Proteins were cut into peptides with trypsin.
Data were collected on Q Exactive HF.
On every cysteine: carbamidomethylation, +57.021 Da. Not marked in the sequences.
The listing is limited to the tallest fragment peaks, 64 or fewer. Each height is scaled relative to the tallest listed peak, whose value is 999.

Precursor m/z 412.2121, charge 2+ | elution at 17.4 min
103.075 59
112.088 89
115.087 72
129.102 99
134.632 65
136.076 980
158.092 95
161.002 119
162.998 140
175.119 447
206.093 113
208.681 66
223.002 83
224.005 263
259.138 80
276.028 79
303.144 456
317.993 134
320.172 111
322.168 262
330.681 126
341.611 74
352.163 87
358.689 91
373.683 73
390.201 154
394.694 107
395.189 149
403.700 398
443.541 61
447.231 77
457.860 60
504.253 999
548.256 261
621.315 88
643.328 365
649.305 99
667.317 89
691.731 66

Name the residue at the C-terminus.
It is arginine (R).

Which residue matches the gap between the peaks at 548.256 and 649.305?
The distance between the peaks is 101.049, which fits the residue mass of threonine (T), 101.048.

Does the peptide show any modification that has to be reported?
No reportable modification.

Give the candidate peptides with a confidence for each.
YRGGNTR
Chance of being right: 0.99

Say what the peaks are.
immonium R-NH3 at 112.088 | immonium Y at 136.076 | y1-NH3+ at 158.092 | y1+ at 175.119 | y2-NH3+ at 259.138 | b2-NH3+ at 303.144 | b2+ at 320.172 | y6-NH3++ at 322.168 | y6++ at 330.681 | precursor-NH3++ at 403.700 | y4+ at 447.231 | y5+ at 504.253 | b5+ at 548.256 | y6-NH3+ at 643.328 | b6+ at 649.305

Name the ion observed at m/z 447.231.
The peak at m/z 447.231 belongs to y4+, i.e. the last 4 residues (GNTR), charge 1+.